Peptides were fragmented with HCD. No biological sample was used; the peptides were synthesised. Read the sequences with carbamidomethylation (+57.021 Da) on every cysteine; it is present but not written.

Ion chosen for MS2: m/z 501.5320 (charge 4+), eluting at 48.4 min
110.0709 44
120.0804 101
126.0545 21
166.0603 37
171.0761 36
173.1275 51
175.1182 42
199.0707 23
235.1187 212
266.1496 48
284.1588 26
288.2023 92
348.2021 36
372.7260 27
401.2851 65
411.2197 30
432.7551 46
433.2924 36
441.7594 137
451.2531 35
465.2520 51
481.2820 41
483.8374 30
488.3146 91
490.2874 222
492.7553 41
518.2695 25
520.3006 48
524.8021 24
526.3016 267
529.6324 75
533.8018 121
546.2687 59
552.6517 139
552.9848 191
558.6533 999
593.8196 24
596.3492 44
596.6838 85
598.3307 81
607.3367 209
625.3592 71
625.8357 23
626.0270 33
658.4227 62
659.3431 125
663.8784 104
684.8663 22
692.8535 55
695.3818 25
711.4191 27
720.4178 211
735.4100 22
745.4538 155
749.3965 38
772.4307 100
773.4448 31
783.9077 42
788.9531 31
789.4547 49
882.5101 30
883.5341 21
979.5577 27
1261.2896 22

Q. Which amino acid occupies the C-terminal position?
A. Arginine, symbol R.

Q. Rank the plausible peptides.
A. ESLPHLLFSPHSGLSLLR
Probability: 0.99

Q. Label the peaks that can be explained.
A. 110.0709: immonium H, 120.0804: immonium F, 175.1182: y1, 199.0707: b2-H2O, 235.1187: PH internal, 288.2023: y2, 348.2021: LPH internal, 401.2851: y3, 432.7551: y8-H2O²⁺, 441.7594: y8²⁺, 481.2820: y9-H2O²⁺, 488.3146: y4, 490.2874: y9²⁺, 524.8021: y10-H2O²⁺, 526.3016: y14³⁺, 533.8018: y10²⁺, 546.2687: b5-H2O, 558.6533: y15³⁺, 596.3492: y16³⁺, 596.6838: y16³⁺ 13C, 598.3307: y11-H2O²⁺, 607.3367: y11²⁺, 625.3592: y17³⁺, 658.4227: y6, 659.3431: b6-H2O, 663.8784: y12²⁺, 692.8535: b13-H2O²⁺, 695.3818: PHLLFS internal, 711.4191: y13-H2O²⁺, 720.4178: y13²⁺, 745.4538: y7, 749.3965: b14-H2O²⁺, 772.4307: b7-H2O, 788.9531: y14²⁺, 789.4547: y14²⁺ 13C, 882.5101: y8, 979.5577: y9